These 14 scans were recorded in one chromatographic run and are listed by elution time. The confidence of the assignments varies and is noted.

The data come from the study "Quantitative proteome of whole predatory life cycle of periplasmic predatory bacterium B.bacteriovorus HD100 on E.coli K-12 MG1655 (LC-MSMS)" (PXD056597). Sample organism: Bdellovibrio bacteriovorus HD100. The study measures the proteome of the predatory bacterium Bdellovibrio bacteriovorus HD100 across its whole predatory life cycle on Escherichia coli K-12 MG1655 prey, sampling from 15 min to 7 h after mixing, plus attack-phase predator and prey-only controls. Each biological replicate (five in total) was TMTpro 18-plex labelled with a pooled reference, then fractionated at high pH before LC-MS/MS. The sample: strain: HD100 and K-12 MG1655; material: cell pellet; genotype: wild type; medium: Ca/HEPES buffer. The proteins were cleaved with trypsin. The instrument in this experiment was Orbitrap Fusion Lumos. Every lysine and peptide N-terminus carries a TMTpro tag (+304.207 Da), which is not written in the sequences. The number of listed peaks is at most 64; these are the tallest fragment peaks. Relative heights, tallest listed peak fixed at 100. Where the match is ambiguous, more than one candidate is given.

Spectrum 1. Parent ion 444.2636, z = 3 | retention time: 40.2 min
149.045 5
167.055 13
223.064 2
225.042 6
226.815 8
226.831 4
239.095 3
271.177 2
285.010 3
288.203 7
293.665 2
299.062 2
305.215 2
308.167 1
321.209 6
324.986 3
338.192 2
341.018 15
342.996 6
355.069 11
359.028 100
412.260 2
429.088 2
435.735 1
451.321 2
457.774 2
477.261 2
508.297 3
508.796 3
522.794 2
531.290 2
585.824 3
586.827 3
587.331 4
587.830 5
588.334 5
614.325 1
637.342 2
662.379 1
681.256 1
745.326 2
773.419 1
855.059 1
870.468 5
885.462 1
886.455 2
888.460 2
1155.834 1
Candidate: RPEINEIR
Estimated probability: 90%
Mass error: +0.0 ppm | Matched intensity: 9%
Peak assignments: 288.203 [y2+ +IR]; 531.290 [y4+ +NE]; 773.419 [y6+ +EI]; 870.468 [y7+ +P]; 435.735 [y7++]; 457.774 [b5++]; 271.177 [y2-NH3+]; 305.215 [tag ion]

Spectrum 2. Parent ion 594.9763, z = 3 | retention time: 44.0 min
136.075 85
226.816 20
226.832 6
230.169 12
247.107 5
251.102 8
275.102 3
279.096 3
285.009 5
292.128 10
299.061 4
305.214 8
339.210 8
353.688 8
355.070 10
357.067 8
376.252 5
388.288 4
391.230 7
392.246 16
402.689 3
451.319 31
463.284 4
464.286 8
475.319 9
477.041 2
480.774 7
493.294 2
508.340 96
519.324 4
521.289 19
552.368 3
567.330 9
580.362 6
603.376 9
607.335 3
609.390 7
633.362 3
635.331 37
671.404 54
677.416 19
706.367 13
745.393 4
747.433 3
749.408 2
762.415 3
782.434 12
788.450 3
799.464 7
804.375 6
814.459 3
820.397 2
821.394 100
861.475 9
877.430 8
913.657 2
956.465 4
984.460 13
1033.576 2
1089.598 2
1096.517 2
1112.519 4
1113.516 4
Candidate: SENADYQYGK
Estimated probability: 99%
Mass error: -0.6 ppm | Matched intensity: 69%
Peak assignments: 451.319 [y1+ +K]; 508.340 [y2+ +G]; 671.404 [y3+ +Y]; 799.464 [y4+ +Q]; 392.246 [b1+ +S]; 521.289 [b2+ +E]; 635.331 [b3+ +N]; 706.367 [b4+ +A]; 821.394 [b5+ +D]; 984.460 [b6+ +Y]; 1112.519 [b7+ +Q]; 782.434 [y4-NH3+]; 804.375 [b5-NH3+]; 493.294 [a2+]; 607.335 [a3+]; 956.465 [a6+]; 251.102 [internal DY-CO]; 279.096 [internal DY]; 292.128 [internal YQ]; 136.075 [Y immonium]; 305.214 [tag ion]; 1113.516 [b7+ M+1]

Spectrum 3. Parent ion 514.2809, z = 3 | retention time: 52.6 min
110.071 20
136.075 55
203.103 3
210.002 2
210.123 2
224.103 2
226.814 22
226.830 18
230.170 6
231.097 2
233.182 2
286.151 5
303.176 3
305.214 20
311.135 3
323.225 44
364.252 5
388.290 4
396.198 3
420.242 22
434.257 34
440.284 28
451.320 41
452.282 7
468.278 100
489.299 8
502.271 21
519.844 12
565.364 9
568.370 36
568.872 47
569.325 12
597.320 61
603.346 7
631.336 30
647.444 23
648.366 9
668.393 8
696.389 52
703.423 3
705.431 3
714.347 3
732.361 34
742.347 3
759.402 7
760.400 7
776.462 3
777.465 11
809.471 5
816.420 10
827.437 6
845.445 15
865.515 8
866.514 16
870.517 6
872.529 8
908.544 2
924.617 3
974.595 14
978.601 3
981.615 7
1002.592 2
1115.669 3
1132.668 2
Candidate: EYVLTEAQQR
Estimated probability: 99%
Mass error: -0.6 ppm | Matched intensity: 34%
Peak assignments: 303.176 [y2+ +QR]; 502.271 [y4+ +AQ]; 732.361 [y6+ +TE]; 845.445 [y7+ +L]; 434.257 [b1+ +E]; 597.320 [b2+ +Y]; 696.389 [b3+ +V]; 809.471 [b4+ +L]; 286.151 [y2-NH3+]; 714.347 [y6-H2O+]; 827.437 [y7-H2O+]; 569.325 [a2+]; 668.393 [a3+]; 136.075 [Y immonium]; 305.214 [tag ion]

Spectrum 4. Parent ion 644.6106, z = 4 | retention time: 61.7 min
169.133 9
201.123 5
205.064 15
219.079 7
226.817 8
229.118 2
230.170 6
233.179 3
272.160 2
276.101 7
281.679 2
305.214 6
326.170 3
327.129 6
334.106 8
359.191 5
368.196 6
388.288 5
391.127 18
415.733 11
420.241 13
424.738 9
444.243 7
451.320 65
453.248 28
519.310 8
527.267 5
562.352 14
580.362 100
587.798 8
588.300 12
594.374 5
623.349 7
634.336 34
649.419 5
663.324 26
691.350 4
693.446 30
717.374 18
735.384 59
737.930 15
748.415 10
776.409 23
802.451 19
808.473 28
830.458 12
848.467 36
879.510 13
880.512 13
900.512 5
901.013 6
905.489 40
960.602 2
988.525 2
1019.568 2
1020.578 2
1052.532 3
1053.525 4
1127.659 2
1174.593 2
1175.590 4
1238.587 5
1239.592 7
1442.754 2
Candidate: DGEGLPVEGTEARPTLPTK
Estimated probability: 99%
Mass error: -0.7 ppm | Matched intensity: 25%
Peak assignments: 451.320 [y1+ +K]; 649.419 [y3+ +PT]; 960.602 [y6+ +PTL]; 594.374 [y8++ +AR]; 737.930 [y11++ +GTE]; 802.451 [y12++ +E]; 900.512 [y14++ +PV]; 420.241 [b1+ +D]; 663.324 [b4+ +GEG]; 776.409 [b5+ +L]; 588.300 [b3-H2O+]; 748.415 [a5+]; 326.170 [internal PVE]; 305.214 [tag ion]; 901.013 [y14++ M+1]
Apparently also in the isolation window: DVDTLGM[+15.9949]ADIEK/3 at m/z 644.35, with 519.310 [b2+]; 580.362 [y2+]; 634.336 [b3+]; 693.446 [y3+]; 735.384 [b4+]; 808.473 [y4+]; 848.467 [b5+]; 879.510 [y5+]; 905.489 [b6+]; 1238.587 [b9+]

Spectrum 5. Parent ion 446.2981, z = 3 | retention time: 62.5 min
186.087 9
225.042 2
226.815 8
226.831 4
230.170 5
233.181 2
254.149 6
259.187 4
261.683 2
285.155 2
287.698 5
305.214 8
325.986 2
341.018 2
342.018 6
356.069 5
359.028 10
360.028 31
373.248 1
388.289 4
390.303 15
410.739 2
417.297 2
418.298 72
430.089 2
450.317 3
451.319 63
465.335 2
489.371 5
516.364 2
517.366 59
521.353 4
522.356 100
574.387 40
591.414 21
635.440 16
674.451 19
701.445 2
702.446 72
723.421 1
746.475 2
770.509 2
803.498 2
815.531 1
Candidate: LVGQIAK
Estimated probability: 99%
Mass error: -0.8 ppm | Matched intensity: 78%
Peak assignments: 451.319 [y1+ +K]; 522.356 [y2+ +A]; 261.683 [y2++]; 635.440 [y3+ +I]; 418.298 [b1+ +L]; 517.366 [b2+ +V]; 574.387 [b3+ +G]; 702.446 [b4+ +Q]; 815.531 [b5+ +I]; 746.475 [y4-NH3+]; 803.498 [y5-NH3+]; 390.303 [a1+]; 489.371 [a2+]; 674.451 [a4+]; 186.087 [internal GQ]; 285.155 [internal VGQ]; 305.214 [tag ion]

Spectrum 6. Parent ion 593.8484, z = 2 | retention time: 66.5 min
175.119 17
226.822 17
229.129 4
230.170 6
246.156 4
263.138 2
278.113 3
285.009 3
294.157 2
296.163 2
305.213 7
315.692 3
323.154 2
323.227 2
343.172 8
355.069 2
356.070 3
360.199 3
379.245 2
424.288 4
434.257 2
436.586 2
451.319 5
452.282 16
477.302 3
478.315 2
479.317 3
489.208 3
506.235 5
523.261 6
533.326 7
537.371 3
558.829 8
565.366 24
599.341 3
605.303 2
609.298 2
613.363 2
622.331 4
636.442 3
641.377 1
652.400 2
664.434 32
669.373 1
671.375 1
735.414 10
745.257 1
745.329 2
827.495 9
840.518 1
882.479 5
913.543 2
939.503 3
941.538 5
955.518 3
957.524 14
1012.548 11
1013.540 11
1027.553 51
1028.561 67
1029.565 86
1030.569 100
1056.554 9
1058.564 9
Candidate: FLVYNAR
Estimated probability: 99%
Mass error: -0.7 ppm | Matched intensity: 26%
Peak assignments: 175.119 [y1+ +R]; 246.156 [y2+ +A]; 360.199 [y3+ +N]; 523.261 [y4+ +Y]; 622.331 [y5+ +V]; 735.414 [y6+ +L]; 452.282 [b1+ +F]; 565.366 [b2+ +L]; 664.434 [b3+ +V]; 827.495 [b4+ +Y]; 941.538 [b5+ +N]; 229.129 [y2-NH3+]; 343.172 [y3-NH3+]; 506.235 [y4-NH3+]; 605.303 [y5-NH3+]; 424.288 [a1+]; 537.371 [a2+]; 636.442 [a3+]; 913.543 [a5+]; 305.213 [tag ion]

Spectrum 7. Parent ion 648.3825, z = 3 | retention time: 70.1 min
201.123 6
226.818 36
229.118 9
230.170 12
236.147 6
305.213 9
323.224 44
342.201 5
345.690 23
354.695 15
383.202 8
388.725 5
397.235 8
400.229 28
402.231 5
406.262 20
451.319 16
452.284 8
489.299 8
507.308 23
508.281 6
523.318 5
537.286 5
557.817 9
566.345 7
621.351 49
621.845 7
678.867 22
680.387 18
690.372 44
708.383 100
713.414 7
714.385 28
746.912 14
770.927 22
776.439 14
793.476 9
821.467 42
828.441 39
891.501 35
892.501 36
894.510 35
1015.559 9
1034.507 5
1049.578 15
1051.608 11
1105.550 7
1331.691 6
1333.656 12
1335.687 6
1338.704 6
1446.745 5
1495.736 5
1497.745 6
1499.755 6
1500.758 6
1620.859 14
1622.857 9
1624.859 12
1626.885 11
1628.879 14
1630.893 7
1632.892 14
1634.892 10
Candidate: FANRVPLQFDK
Estimated probability: 90%
Mass error: -1.5 ppm | Matched intensity: 12%
Peak assignments: 451.319 [y1+ +K]; 566.345 [y2+ +D]; 713.414 [y3+ +F]; 1051.608 [y6+ +PLQ]; 452.284 [b1+ +F]; 523.318 [b2+ +A]; 397.235 [b4++ +NR]; 746.912 [b10++]; 776.439 [b4-NH3+]; 388.725 [b4-NH3++]; 680.387 [b9-H2O++]; 305.213 [tag ion]

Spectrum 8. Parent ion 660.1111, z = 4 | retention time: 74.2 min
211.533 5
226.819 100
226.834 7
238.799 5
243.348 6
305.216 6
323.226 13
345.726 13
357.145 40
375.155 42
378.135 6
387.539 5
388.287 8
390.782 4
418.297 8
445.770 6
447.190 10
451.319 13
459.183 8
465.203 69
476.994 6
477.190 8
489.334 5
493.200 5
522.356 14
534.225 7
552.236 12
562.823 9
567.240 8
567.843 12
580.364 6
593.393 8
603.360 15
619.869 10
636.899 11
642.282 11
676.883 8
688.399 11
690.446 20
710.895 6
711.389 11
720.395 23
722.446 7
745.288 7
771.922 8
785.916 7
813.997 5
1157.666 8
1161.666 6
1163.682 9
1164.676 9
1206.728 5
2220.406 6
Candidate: KSYFAM[+15.9949]SMFETPAAK
Estimated probability: 98%
Mass error: -0.4 ppm | Matched intensity: 22%
Peak assignments: 451.319 [y1+ +K]; 522.356 [y2+ +A]; 593.393 [y3+ +A]; 690.446 [y4+ +P]; 345.726 [y4++]; 567.843 [b4++]; 603.360 [b5++ +A]; 676.883 [b6++ +M[+15.9949]]; 720.395 [b7++ +S]; 785.916 [b8++ +M]; 711.389 [b7-H2O++]; 305.216 [tag ion]

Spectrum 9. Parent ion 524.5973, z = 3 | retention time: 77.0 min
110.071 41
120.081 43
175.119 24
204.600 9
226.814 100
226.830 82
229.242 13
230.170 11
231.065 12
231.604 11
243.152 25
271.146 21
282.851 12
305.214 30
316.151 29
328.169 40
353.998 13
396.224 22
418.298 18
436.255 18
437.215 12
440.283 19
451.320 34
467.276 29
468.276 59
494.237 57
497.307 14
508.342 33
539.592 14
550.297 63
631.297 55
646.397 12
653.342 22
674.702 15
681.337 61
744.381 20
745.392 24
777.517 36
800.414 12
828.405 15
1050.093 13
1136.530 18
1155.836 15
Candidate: MNMFLHGFDR
Estimated probability: 99%
Mass error: -0.5 ppm | Matched intensity: 42%
Peak assignments: 175.119 [y1+ +R]; 437.215 [y3+ +FD]; 494.237 [y4+ +G]; 631.297 [y5+ +H]; 316.151 [y5++]; 744.381 [y6+ +L]; 1136.530 [y9+ +NMF]; 436.255 [b1+ +M]; 550.297 [b2+ +N]; 681.337 [b3+ +M]; 828.405 [b4+ +F]; 653.342 [a3+]; 800.414 [a4+]; 110.071 [H immonium]; 120.081 [F immonium]; 305.214 [tag ion]

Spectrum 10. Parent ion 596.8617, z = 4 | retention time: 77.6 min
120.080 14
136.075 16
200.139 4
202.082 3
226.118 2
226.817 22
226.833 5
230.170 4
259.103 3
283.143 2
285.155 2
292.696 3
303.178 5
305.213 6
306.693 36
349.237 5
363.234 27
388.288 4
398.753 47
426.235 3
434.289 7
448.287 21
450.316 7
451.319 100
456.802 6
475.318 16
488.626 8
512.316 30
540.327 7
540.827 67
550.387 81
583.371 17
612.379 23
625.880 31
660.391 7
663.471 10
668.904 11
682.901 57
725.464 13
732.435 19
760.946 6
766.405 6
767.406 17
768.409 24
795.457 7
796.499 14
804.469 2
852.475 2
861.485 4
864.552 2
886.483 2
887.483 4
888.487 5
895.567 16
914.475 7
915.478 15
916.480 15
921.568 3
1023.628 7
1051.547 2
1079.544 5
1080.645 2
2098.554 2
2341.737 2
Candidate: GIHIAVQGLGNVGSNLVK
Estimated probability: 65%
Could also be: GLHIAVQGLGNVGSNLVK [35%]
Peak assignments (first sequence): 451.319 [y1+ +K]; 550.387 [y2+ +V]; 663.471 [y3+ +L]; 864.552 [y5+ +SN]; 921.568 [y6+ +G]; 475.318 [b2+ +GI]; 612.379 [b3+ +H]; 306.693 [b3++]; 725.464 [b4+ +I]; 363.234 [b4++]; 796.499 [b5+ +A]; 398.753 [b5++]; 895.567 [b6+ +V]; 448.287 [b6++]; 1023.628 [b7+ +Q]; 512.316 [b7++]; 1080.645 [b8+ +G]; 540.827 [b8++]; 625.880 [b10++ +LG]; 682.901 [b11++ +N]; 732.435 [b12++ +V]; 760.946 [b13++ +G]; 804.469 [b14++ +S]; 861.485 [b15++ +N]; 434.289 [y1-NH3+]; 795.457 [b14-H2O++]; 852.475 [b15-H2O++]; 202.082 [internal SN]; 259.103 [internal GSN]; 285.155 [internal VQG]; 305.213 [tag ion]

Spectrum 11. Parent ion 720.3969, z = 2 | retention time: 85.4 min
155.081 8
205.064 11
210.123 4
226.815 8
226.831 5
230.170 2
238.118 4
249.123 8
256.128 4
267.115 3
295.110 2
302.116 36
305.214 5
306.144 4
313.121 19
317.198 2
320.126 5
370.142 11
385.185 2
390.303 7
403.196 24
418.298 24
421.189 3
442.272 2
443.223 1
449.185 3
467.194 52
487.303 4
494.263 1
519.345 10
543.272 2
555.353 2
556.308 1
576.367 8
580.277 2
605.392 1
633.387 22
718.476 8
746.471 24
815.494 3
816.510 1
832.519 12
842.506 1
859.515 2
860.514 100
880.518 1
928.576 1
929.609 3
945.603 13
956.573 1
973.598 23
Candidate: ITGGLNIPGM[+15.9949]F
Estimated probability: 99%
Mass error: -1.5 ppm | Matched intensity: 87%
Peak assignments: 313.121 [y2+ +M[+15.9949]F]; 370.142 [y3+ +G]; 467.194 [y4+ +P]; 580.277 [y5+ +I]; 418.298 [b1+ +I]; 519.345 [b2+ +T]; 576.367 [b3+ +G]; 633.387 [b4+ +G]; 746.471 [b5+ +L]; 860.514 [b6+ +N]; 973.598 [b7+ +I]; 249.123 [y2-CH4SO+]; 295.110 [y2-H2O+]; 306.144 [y3-CH4SO+]; 403.196 [y4-CH4SO+]; 449.185 [y4-H2O+]; 842.506 [b6-H2O+]; 956.573 [b7-NH3+]; 390.303 [a1+]; 605.392 [a4+]; 718.476 [a5+]; 832.519 [a6+]; 945.603 [a7+]; 155.081 [internal PG]; 205.064 [internal GM[+15.9949]]; 302.116 [internal PGM[+15.9949]]; 305.214 [tag ion]

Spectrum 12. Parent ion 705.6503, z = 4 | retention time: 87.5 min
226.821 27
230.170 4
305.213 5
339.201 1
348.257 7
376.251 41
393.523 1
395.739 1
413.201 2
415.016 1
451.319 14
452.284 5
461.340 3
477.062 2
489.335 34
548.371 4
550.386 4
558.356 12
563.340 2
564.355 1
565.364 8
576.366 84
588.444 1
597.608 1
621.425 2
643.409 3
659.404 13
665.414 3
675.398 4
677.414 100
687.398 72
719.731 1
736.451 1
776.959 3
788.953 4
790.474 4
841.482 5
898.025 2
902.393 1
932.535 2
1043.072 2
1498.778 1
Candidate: FIPQLVVLSHNELSSDADVK
Estimated probability: 90%
Mass error: -0.2 ppm | Matched intensity: 11%
Peak assignments: 451.319 [y1+ +K]; 550.386 [y2+ +V]; 665.414 [y3+ +D]; 736.451 [y4+ +A]; 452.284 [b1+ +F]; 565.364 [b2+ +I]; 790.474 [b4+ +PQ]; 776.959 [b11++]; 841.482 [b12++ +E]; 898.025 [b13++ +L]; 932.535 [b14-H2O++]; 305.213 [tag ion]

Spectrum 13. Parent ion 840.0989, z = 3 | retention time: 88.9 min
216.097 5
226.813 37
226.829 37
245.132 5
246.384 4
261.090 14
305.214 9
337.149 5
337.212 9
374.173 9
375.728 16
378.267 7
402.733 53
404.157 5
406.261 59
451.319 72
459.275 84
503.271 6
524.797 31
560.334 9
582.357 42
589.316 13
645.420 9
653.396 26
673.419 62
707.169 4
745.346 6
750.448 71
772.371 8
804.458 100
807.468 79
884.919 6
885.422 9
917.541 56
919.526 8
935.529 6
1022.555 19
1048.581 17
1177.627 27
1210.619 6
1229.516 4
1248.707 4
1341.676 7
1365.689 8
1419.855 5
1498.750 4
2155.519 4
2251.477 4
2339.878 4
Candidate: TPGLMLMEMGMSQGPAMK
Estimated probability: 99%
Mass error: -1.4 ppm | Matched intensity: 68%
Peak assignments: 451.319 [y1+ +K]; 582.357 [y2+ +M]; 653.396 [y3+ +A]; 750.448 [y4+ +P]; 375.728 [y4++]; 807.468 [y5+ +G]; 935.529 [y6+ +Q]; 1022.555 [y7+ +S]; 1210.619 [y9+ +GM]; 406.261 [b1+ +T]; 560.334 [b3+ +PG]; 673.419 [b4+ +L]; 804.458 [b5+ +M]; 917.541 [b6+ +L]; 1048.581 [b7+ +M]; 1177.627 [b8+ +E]; 1365.689 [b10+ +MG]; 503.271 [y7-NH3++]; 378.267 [a1+]; 645.420 [a4+]; 216.097 [internal SQ]; 245.132 [internal LM]; 261.090 [internal ME]; 374.173 [internal LME]; 404.157 [internal GMSQ]; 305.214 [tag ion]

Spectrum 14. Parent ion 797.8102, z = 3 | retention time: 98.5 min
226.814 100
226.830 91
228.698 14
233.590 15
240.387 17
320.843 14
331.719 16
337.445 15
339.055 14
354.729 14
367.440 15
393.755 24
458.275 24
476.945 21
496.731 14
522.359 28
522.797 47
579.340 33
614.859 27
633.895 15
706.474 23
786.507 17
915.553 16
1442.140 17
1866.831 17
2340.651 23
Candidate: TPVLAEELAVNLMAIAK
Estimated probability: 90%
Mass error: -0.7 ppm | Matched intensity: 12%
Peak assignments: 522.359 [y2+ +AK]; 706.474 [y4+ +AI]; 786.507 [b5+]; 915.553 [b6+ +E]